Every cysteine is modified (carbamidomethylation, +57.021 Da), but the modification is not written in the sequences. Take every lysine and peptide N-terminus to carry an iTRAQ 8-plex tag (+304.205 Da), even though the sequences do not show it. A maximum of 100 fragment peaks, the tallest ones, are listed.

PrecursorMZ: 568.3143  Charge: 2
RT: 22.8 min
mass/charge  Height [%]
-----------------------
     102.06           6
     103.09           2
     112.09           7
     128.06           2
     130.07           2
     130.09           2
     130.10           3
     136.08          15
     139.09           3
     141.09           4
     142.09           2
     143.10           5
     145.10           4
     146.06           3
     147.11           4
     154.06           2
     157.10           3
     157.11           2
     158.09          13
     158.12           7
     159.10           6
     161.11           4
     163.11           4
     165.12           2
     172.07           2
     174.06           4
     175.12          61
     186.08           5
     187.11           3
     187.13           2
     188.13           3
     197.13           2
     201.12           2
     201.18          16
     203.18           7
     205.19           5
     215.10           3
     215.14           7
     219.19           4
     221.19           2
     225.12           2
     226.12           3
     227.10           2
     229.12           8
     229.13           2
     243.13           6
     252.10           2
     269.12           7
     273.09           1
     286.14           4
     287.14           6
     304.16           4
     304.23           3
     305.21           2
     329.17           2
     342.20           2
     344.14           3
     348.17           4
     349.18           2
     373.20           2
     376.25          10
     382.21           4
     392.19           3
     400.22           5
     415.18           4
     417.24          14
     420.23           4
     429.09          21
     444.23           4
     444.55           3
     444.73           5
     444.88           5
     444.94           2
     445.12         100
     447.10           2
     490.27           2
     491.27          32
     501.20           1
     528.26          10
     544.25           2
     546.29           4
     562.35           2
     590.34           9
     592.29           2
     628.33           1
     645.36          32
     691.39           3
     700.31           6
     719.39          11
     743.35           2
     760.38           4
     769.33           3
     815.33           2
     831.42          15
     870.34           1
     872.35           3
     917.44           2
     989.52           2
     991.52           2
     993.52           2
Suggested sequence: ADVELER
P(correct): 99%
Modified residues: only the fixed ones; Precursor mass error: -4.1 ppm; Explained intensity: 37%; Cleavages seen: 6 of 6; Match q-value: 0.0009; Precursor neutral mass: 1134.614 Da; Order not fixed by the main ion series: none
Peak assignments:
102.06: E immonium
112.09: R-NH3 immonium
157.11: y1-H2O
158.09: y1-NH3
175.12: y1
287.14: y2-NH3
304.16: y2
305.21: intact tag
342.20: VEL internal
344.14: DVE internal
376.25: b1
400.22: y3-NH3
417.24: y3
491.27: b2
546.29: y4
562.35: a3
590.34: b3
628.33: y5-NH3
645.36: y5
691.39: a4
719.39: b4
743.35: y6-NH3
760.38: y6

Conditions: This one is from Rattus rattus. Conditions of this sample: material: INS-1E insulinoma cells; strain: INS-1E. For digestion, trypsin was used. Instrument: LTQ Orbitrap Velos; fragmentation: HCD.